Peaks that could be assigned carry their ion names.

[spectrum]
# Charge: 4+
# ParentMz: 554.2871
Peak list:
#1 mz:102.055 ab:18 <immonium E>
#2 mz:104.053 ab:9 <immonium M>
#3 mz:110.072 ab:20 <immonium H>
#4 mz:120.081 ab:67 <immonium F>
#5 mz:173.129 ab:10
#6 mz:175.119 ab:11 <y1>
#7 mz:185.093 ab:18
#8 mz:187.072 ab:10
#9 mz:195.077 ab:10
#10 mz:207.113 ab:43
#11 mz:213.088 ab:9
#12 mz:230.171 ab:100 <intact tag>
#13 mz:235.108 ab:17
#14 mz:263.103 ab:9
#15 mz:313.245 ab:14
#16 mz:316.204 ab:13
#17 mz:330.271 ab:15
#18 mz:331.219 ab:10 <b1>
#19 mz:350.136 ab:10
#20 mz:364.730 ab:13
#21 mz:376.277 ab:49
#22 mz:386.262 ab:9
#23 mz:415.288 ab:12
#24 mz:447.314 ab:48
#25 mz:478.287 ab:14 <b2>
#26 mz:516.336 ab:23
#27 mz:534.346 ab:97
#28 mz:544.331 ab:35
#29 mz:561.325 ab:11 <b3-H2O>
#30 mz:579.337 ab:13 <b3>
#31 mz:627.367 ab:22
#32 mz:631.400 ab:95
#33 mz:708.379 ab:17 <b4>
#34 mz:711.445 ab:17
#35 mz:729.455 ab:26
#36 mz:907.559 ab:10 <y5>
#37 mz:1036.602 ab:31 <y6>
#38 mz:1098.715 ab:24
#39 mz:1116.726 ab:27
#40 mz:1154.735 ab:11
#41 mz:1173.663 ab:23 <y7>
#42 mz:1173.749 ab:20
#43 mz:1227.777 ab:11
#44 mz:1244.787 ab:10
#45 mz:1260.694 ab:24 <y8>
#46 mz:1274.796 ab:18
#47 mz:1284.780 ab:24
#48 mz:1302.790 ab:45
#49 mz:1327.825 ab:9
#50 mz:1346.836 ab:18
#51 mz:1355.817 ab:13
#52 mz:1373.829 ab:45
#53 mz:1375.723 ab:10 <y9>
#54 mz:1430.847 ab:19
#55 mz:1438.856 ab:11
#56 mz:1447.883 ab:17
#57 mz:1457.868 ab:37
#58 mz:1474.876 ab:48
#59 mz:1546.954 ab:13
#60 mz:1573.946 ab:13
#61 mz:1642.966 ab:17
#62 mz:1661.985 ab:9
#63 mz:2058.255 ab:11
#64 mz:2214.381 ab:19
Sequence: (tmt)-TFTEMDSHEEK(tmt)VFR [very high]
Modified residues: a TMT 6/10/11-plex tag on the N-terminus and a TMT 6/10/11-plex tag on K11; Monoisotopic mass: 2213.1192 Da; Error: +0.0 ppm; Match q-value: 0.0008; Protein: Coatomer subunit delta (ARCN1, P48444); Precursor neutral mass: 2213.119 Da

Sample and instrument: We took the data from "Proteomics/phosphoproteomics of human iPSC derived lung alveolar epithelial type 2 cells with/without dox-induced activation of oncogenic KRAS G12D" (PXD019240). Biological source: Homo sapiens. Experimental condition: strain: iPSC line with NKX2-1 GFP and SFTPC tdTomato reporters; material: iPSC-derived alveolar epithelial type 2 cells; genotype: doxycycline-inducible KRAS G12D in AAVS1; extract: whole proteome; tmt mix: doxycycline vs vehicle. Peptides were produced with trypsin as the protease. The experiment used Q Exactive HF-X as its mass spectrometer. Where isotope peaks gave a fragment's charge, it was converted to its singly charged m/z.